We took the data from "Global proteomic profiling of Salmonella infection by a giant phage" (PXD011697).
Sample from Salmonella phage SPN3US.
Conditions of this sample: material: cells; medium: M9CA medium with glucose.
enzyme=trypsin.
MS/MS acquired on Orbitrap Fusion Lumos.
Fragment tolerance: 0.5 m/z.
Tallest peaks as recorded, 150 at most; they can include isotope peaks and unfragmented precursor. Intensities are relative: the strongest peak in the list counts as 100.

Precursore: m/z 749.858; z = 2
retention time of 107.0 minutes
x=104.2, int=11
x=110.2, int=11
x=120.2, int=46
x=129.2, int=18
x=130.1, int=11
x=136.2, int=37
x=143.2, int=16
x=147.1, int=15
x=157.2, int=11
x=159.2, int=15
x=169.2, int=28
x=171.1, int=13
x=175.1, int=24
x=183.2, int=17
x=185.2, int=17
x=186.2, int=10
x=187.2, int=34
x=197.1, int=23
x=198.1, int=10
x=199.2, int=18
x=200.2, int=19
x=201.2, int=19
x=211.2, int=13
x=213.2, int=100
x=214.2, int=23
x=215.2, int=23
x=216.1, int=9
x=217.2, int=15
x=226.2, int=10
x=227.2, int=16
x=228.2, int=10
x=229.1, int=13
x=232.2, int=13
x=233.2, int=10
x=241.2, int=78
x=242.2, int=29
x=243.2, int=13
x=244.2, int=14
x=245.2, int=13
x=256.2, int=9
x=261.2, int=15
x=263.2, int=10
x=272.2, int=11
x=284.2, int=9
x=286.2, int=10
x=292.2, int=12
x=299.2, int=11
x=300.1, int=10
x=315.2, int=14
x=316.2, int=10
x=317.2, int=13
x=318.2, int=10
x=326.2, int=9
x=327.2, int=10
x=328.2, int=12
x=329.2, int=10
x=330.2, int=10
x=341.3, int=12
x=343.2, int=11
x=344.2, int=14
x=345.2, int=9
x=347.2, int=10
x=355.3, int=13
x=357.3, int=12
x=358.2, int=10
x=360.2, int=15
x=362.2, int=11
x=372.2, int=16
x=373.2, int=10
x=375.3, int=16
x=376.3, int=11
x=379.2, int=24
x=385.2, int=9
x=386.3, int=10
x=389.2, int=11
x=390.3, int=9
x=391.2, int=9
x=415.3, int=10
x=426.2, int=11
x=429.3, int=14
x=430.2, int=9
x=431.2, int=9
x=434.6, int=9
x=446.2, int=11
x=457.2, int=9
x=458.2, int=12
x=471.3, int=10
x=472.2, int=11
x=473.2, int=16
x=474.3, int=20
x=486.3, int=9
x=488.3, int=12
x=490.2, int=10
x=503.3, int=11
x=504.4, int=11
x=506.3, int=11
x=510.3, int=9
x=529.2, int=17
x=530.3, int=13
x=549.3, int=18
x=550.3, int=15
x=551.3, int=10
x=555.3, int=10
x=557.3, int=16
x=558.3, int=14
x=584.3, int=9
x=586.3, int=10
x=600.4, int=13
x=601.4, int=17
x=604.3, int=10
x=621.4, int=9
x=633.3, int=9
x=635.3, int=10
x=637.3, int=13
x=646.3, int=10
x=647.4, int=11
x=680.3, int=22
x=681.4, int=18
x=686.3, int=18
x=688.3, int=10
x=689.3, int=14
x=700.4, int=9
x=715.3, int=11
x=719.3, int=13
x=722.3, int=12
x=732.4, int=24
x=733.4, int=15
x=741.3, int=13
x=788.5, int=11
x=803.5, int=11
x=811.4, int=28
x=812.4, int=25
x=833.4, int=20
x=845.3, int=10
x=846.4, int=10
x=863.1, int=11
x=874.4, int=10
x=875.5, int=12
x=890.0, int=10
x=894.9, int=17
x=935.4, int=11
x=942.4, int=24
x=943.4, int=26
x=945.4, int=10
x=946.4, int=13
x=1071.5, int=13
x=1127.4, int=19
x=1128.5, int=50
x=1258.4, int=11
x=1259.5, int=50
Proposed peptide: [Delta:H(2)C(2)]-TLMGQMMMGIFGR
Reliability: probable
Other candidates: -
Calculated monoisotopic mass: 1497.6965 Da; Matched intensity: 22%; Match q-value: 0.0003; Protein match: Uncharacterized protein (SPN3US_0022, G5DEB5); Precursor neutral mass: 1497.701 Da; Order not fixed by the main ion series: T1-L2, G9-I10
Marked peaks: 120.2 -> imm F | 175.1 -> y1 | 213.2 -> a2 | 232.2 -> y2 | 241.2 -> b2 | 344.2 -> a3 | 362.2 -> y3-17 | 372.2 -> b3 | 379.2 -> y3 | 429.3 -> b4 | 474.3 -> y4-18 | 549.3 -> y5 | 557.3 -> b5 | 680.3 -> y6 | 688.3 -> b6 | 811.4 -> y7 | 942.4 -> y8 | 1127.4 -> y10